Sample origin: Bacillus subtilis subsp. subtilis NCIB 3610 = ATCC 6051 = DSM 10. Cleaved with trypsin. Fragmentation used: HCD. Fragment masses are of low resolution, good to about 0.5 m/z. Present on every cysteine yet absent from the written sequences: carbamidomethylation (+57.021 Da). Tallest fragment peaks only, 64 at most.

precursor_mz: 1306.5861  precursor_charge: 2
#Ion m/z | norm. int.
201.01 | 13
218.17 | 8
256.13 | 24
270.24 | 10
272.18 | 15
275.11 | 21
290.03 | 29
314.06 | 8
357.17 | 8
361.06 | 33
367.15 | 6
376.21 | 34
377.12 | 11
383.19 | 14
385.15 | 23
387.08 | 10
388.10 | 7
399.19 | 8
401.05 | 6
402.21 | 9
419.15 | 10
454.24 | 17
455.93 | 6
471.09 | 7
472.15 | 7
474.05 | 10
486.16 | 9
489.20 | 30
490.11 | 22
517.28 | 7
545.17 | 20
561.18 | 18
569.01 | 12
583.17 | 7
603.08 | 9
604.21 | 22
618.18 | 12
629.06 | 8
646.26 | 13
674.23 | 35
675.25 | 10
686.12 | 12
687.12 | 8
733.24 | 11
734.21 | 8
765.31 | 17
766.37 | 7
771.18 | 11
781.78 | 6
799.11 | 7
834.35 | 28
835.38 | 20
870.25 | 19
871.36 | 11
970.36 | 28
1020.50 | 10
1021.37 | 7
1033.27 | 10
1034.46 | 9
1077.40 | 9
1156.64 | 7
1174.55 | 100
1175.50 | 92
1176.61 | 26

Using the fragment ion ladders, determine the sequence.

Precursor neutral mass is 2611.158 Da (m/z 1306.5861, charge state 2+).

y series | from C-terminus | start H2O + H+ (19.018):
y2 218.17: +199.15 = maybe A + K/Q; order not shown
y3 275.11: +56.94 = G
y4 376.21: +101.10 = T
y5 489.20: +112.99 = L/I
y6 604.21: +115.01 = D
y7 733.24: +129.03 = E
y8 834.35: +101.11 = T
y9 1020.50: +186.15 = W
y10 1077.40: +56.90 = G
y11 1174.55: +97.15 = P
From the last y ion to the whole peptide (MH+): 1437.61 = a gap, not read here

We read the b series from the N-terminus, starting from a proton (1.007):
b? 256.13: +255.12 = maybe R + V; order not shown
b? 385.15: +129.02 = E
b? 545.17: +160.02 = C(+57.02)
b? 674.23: +129.06 = E
b? 771.18: +96.95 = P
b? 870.25: +99.07 = V
b? 1033.27: +163.02 = Y

b 1033.27 plus y 1174.55 differs from the neutral mass plus two protons by 405.35 = a gap, not read here

Sequence with mass gaps: [255.12 Da]ECEPVY[405.35 Da]PGWTEDLTG[199.15 Da]. Any L could be I.

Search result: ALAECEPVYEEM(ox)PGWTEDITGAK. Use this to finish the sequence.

255.12 = ALA (calculated 255.158)
405.35 = EEM(ox) (calculated 405.121)
199.15 = AK (calculated 199.132)
Total: 2611.146 Da calculated, 2611.158 Da from the precursor.

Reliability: 99%
Assignments:
y2 218.17
b3 256.13
y3 275.11
a4 357.17
b4-H2O 367.15
y4 376.21
y4 isotope 377.12
b4 385.15
y5-H2O 471.09
y5-NH3 472.15
y5 489.20
a5 517.28
b5 545.17
y6 604.21
a6 646.26
b6 674.23
b6 isotope 675.25
y7 733.24
b7 771.18
y8 834.35
b8 870.25
b8 isotope 871.36
y9 1020.50
y9 isotope 1021.37
b9 1033.27
y10 1077.40
y11-H2O 1156.64
y11 1174.55
y11 isotope 1175.50